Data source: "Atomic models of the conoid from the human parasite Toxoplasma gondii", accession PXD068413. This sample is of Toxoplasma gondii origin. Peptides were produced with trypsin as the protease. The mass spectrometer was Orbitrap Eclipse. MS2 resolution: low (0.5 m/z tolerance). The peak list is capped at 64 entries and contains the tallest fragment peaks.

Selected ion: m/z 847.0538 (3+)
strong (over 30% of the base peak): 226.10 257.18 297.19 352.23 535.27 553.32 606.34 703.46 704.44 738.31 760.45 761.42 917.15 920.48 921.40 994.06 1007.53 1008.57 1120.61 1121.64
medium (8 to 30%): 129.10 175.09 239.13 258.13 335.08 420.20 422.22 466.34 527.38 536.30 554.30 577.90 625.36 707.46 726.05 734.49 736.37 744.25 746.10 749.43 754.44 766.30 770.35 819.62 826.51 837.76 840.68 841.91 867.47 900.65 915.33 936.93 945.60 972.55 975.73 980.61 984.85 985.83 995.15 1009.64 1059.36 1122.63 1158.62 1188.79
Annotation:
* 175.09 = y1 +R
* 422.22 = y3 +SC[+57.0215]
* 606.34 = y5 +PS
* 703.46 = y6 +P
* 352.23 = y6++
* 760.45 = y7 +G
* 920.48 = y8 +C[+57.0215]
* 1007.53 = y9 +S
* 1120.61 = y10 +L
* 917.15 = y17++
* 945.60 = y18++ +G
* 994.06 = y19++ +P
* 257.18 = b2 +QQ
* 553.32 = b5 +PQA
* 707.46 = b7 +PG
* 972.55 = b10 +PPA
* 239.13 = b2-H2O
* 554.30 = b5 isotope
* 704.44 = y6 isotope
* 761.42 = y7 isotope
* 921.40 = y8 isotope
* 1008.57 = y9 isotope
* 1121.64 = y10 isotope
ID: QQPQAPGPPASSC[+57.0215]LLSC[+57.0215]GPPSSC[+57.0215]R - firm
Monoisotopic mass: 2538.1414 Da | Mass error: -0.7 ppm | Bond coverage: 13 of 23 | Residues whose order the peaks leave open: P3-A5, P8-A10, S11-L14, P20-S21, S22-C23